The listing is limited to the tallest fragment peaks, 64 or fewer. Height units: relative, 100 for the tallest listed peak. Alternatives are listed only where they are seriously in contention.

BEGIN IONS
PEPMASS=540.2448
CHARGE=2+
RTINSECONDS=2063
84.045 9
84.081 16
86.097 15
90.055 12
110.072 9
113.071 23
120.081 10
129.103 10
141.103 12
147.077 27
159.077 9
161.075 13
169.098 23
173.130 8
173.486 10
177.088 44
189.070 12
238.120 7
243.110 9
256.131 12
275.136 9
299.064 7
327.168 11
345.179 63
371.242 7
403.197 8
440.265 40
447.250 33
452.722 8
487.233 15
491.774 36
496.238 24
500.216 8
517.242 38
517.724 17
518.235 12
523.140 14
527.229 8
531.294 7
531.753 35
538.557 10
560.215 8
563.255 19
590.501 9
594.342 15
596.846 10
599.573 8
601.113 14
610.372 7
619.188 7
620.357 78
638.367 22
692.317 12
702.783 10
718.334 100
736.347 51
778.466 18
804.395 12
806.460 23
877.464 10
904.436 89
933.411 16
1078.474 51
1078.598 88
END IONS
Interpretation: GMSSSLNQQGA, 90%
Calculated monoisotopic mass: 1078.4713 Da
Mass error: +3.4 ppm
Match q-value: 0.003
From protein: Matrin-3 (MATR3, P43243)
Protein positions: 59-69
Protein's organism: Homo sapiens
Fragment matches: 84.045 Imm-Q-17, 86.097 Imm-L/I, 90.055 y1, 147.077 y2, 161.075 a2, 189.070 b2, 275.136 y3, 403.197 y4, 500.216 y5-17, 517.242 y5, 563.255 b6, 804.395 y8, 933.411 b9

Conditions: The sample under study is from Homo sapiens. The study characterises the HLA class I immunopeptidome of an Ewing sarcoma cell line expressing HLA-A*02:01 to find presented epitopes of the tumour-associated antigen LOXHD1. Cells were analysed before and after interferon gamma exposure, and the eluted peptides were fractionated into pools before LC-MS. Sample details: run type: fraction series; strain: SK-N-MC expressing HLA-A*02:01; material: cells; health: Ewing sarcoma; treatment: untreated; extract: HLA class I peptides (bb7.2 immunoprecipitation); fraction: 9. The samples were not digested with a protease. Acquisition was done on Orbitrap Fusion.